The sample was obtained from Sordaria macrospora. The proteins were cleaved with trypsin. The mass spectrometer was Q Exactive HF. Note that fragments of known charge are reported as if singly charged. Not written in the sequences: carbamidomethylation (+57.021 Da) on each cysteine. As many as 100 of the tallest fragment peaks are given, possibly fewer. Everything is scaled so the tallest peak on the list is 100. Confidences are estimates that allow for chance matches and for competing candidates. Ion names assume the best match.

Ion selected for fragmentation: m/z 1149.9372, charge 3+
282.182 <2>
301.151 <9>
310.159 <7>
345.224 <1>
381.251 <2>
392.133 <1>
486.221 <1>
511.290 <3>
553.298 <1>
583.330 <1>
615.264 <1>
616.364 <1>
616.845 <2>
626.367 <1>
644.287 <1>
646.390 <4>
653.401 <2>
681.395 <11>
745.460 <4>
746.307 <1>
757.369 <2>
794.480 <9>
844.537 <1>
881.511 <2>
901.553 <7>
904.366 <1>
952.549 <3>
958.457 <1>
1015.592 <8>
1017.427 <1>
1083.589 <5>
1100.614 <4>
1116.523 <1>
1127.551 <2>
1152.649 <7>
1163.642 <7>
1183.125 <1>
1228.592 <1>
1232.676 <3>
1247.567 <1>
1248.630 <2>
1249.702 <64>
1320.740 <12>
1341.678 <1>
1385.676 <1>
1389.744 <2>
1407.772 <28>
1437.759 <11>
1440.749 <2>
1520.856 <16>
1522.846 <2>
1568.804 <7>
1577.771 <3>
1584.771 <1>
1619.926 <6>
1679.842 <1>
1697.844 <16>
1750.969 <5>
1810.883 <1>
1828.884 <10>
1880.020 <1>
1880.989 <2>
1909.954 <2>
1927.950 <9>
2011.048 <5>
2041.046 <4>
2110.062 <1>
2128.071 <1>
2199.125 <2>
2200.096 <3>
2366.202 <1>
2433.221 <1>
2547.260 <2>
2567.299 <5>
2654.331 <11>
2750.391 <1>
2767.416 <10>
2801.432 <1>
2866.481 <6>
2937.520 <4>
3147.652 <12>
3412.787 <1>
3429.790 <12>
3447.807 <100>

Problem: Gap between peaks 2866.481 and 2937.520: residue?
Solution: A gap of 71.039 fits alanine (A), residue mass 71.037.

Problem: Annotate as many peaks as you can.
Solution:
3447.807	precursor
1249.702	y12
1407.772	y14
1697.844	b14
1520.856	y15
1320.740	y13
3147.652	y28
1437.759	b12
681.395	b7
2654.331	y23
2767.416	y24
1828.884	b15
1927.950	b16
301.151	b3
794.480	b8
1015.592	y10
1152.649	y11
1568.804	b13
901.553	y9
1619.926	y16
2866.481	y25
1083.589	b11
1750.969	y17
2011.048	y19
2567.299	y22
745.460	y7
2937.520	y26
2041.046	b17
646.390	y6
952.549	b10
511.290	b5
1232.676	y12-NH3
2547.260	b22
282.182	internal PLA
2199.125	b19
1248.630	y21^2
881.511	b9
1909.954	b16-H2O
381.251	internal PLAV
616.845	y12-NH3^2
653.401	a7
1679.842	b14-H2O
2433.221	b21
746.307	internal MK(bio)ME
644.287	internal SAMK(bio)
615.264	internal K(bio)ME
2750.391	y24-NH3
345.224	y3
1810.883	b15-H2O
1880.020	y18
2128.071	b18
486.221	internal MK(bio)
2110.062	b18-H2O
392.133	internal MEM
1183.125	y20^2

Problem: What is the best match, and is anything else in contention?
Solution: KGDPLAVLSAMK(bio)MEMVISAPHNGVVSTLAVR
Conf.: 90%

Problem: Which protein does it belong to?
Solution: Pyruvate carboxylase (SMACR_05967, A0A8S8ZUM7), residues 1103 to 1133.

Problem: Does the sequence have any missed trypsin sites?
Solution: The number of missed sites is 1: after K1.